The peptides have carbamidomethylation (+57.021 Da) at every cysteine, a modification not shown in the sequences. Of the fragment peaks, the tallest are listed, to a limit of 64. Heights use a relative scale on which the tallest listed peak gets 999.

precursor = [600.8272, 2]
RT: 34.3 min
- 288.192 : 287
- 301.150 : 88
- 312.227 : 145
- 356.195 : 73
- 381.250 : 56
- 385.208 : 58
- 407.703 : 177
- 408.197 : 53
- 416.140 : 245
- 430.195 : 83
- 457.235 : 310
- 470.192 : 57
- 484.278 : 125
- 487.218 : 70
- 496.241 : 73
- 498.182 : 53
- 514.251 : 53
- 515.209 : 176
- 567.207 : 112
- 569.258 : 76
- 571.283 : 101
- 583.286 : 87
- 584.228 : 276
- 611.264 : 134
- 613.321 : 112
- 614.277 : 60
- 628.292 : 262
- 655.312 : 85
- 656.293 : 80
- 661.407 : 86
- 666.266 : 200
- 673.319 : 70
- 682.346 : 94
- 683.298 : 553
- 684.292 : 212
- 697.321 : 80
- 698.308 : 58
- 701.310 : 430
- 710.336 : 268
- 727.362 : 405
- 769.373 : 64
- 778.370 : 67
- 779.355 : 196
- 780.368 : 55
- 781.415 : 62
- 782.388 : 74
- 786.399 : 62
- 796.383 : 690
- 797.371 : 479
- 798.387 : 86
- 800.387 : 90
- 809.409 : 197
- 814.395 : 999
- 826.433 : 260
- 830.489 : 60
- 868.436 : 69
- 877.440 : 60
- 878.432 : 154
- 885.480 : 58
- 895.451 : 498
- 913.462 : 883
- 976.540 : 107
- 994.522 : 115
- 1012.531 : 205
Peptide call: SVNEGDVLVVLG
Confidence: 99%
Molecular formula: C52H89N13O19; Calculated mass: 1199.6398 Da; Intensity explained: 54%; Protein match: Biotin/lipoic acid binding domain protein (MXAN_5594, Q1D0U0); Species: Myxococcus xanthus; Measured neutral mass: 1199.640 Da; Termini: one end was not made by the enzyme
Peak assignments: y3 = 288.192; b3 = 301.150; VLV internal = 312.227; GDVL internal = 385.208; NEGD internal = 416.140; b4 = 430.195; b5-NH3 = 470.192; b5 = 487.218; b6-H2O = 584.228; a7 = 673.319; b7-H2O = 683.298; b7 = 701.310; a8 = 786.399; b8-H2O = 796.383; b8-NH3 = 797.371; b8 = 814.395; b9-H2O = 895.451; b9 = 913.462; b10-H2O = 994.522; b10 = 1012.531

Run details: The biological material was derived from Myxococcus xanthus DK 1622. The enzyme used for digestion was trypsin. The peptide ions were fragmented by HCD; the mass spectrometer was Orbitrap Exploris 480.